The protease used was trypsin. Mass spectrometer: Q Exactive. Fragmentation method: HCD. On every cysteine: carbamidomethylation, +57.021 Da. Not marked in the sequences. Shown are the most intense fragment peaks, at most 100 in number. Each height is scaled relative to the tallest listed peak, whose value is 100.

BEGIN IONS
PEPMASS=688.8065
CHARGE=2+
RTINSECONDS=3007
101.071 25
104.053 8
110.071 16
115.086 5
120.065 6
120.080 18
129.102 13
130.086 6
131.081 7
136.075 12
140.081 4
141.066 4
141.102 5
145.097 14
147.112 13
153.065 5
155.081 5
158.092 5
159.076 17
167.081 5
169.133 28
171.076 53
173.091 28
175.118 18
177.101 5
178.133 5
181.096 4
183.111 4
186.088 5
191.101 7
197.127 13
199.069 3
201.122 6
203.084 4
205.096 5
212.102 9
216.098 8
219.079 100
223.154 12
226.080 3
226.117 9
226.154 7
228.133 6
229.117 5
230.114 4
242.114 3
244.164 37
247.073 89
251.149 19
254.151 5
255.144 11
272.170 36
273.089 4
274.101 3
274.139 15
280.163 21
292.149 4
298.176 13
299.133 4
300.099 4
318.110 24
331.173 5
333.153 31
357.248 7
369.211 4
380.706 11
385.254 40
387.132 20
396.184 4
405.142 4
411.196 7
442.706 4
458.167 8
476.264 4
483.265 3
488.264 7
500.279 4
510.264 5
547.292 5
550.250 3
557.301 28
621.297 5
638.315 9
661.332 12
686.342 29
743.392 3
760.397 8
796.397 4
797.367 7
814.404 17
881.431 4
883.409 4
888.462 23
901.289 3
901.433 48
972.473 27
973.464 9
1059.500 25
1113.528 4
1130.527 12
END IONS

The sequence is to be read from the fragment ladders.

The neutral mass of the precursor (m/z 688.8065, 2+) is 1375.598 Da.

Reading the y ions from the C-terminus, with water plus a proton (19.018) as the start:
y1 175.118: +156.100 = R
y2 272.170: +97.052 = P
y3 385.254: +113.084 = L/I
y4 500.279: +115.025 = D
y5 557.301: +57.022 = G
y6 686.342: +129.041 = E
y7 814.404: +128.062 = Q
y8 901.433: +87.029 = S
y9 972.473: +71.040 = A
y10 1059.500: +87.027 = S
Last y -> MH+ (whole peptide): 317.11 = a gap that may be M + W (this step gives no order)

With a proton (1.007) as the starting point, the b ladder from the N-terminus reads:
b2 247.073: +246.066 = a gap that may be D + M (this step gives no order)
b3 318.110: +71.037 = A
b4 405.142: +87.032 = S

These singly charged ions give only part of the sequence: [246.066]ASASQEGDLPR. Read L as L or I.

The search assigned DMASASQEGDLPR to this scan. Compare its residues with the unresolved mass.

- DM: calculated 246.067, observed 246.066
Its calculated mass is 1375.604 Da, and the precursor gives 1375.598.

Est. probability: 99%
What each peak is:
- 101.071: immonium Q
- 104.053: immonium M
- 131.081: int. AS-CO
- 141.066: int. AS-H2O
- 158.092: y1-NH3
- 159.076: int. AS
- 175.118: y1
- 201.122: int. DL-CO
- 203.084: int. MA
- 212.102: int. ASA-H2O
- 216.098: int. SQ
- 219.079: a2
- 229.117: int. DL
- 230.114: int. ASA
- 247.073: b2
- 255.144: y2-NH3
- 272.170: y2
- 300.099: b3-H2O
- 318.110: b3
- 385.254: y3
- 387.132: b4-H2O
- 405.142: b4
- 442.706: y8-NH3^2
- 458.167: b5-H2O
- 500.279: y4
- 557.301: y5
- 686.342: y6
- 796.397: y7-H2O
- 797.367: y7-NH3
- 814.404: y7
- 901.433: y8
- 972.473: y9
- 1059.500: y10